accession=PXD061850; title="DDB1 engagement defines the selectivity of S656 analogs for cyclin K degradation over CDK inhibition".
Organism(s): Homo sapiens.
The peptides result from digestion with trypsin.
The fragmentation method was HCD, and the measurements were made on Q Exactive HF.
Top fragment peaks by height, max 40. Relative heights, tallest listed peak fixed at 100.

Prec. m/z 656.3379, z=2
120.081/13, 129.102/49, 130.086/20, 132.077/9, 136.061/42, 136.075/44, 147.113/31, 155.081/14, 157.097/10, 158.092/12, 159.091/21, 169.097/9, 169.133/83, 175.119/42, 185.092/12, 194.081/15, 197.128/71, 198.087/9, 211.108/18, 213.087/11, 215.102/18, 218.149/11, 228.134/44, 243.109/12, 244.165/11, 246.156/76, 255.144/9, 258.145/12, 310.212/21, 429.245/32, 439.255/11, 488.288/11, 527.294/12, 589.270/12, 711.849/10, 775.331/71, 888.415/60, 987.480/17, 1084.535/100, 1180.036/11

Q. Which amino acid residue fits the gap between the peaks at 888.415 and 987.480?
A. The two peaks differ by 99.065; this matches valine (V), residue mass 99.068.

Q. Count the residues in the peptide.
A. 13 residues long.

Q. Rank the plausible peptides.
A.
1. VQPVIGENGGDAR, 0.99

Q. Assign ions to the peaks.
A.
y1 175.12
y2 246.16
y6 589.27
y8 775.33
y9 888.42
y10 987.48
y11 1084.54
b2 228.13
y1-NH3 158.09
b2-NH3 211.11
internal PV-CO 169.13
internal PV 197.13
internal PVI 310.21

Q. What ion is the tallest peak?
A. m/z 1084.535, ion y11, the last 11 residues (PVIGENGGDAR), charge 1+.

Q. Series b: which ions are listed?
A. b2.